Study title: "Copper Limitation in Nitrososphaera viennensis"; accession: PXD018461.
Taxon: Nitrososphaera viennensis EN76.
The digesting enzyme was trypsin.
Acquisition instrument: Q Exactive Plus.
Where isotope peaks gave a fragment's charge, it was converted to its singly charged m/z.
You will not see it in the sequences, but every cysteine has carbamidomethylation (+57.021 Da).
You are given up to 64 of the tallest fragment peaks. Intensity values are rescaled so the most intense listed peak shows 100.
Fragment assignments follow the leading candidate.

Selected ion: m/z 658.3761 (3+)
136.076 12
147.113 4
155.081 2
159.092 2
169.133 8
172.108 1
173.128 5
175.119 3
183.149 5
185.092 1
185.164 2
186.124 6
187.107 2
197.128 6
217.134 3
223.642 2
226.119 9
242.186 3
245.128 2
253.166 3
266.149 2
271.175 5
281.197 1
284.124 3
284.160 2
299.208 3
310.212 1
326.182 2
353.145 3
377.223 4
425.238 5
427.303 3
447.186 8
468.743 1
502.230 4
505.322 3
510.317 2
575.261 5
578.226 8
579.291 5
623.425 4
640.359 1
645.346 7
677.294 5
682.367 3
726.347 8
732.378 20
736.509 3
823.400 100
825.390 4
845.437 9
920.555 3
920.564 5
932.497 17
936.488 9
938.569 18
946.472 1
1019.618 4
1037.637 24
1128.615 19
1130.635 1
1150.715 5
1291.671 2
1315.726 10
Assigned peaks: 147.113: y1; 169.133: internal PV-CO; 186.124: b2; 187.107: internal SV; 197.128: internal PV; 217.134: internal PF-CO; 242.186: internal KI; 245.128: internal PF; 281.197: b3-H2O; 299.208: b3; 310.212: internal PVI; 377.223: y3; 425.238: internal PVID; 427.303: b4; 447.186: internal PFSD; 468.743: y8^2+; 510.317: b10-H2O^2+; 578.226: internal PFSDM; 623.425: b6; 677.294: internal PFSDMV; 726.347: y6; 736.509: b7; 823.400: y7; 920.555: b9-H2O; 936.488: y8; 938.569: b9; 1019.618: b10-H2O; 1037.637: b10; 1150.715: b11
Best candidate: GKIKPVIDSVLPFSDMVK
Reliability: confident
Elemental formula: C91H153N21O25S; Monoisotopic mass: 1972.1067 Da; Cleavages seen: 11 of 17; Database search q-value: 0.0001; Protein: Putative NAD-dependent alcohol dehydrogenase (adh4, A0A060HUC6); Residues: 314-331; Protein's organism: Nitrososphaera viennensis; Measured neutral mass: 1972.106 Da; Stretches of unproven order: G1-K2, P5-V6, D8-S9, F13-D15, M16-V17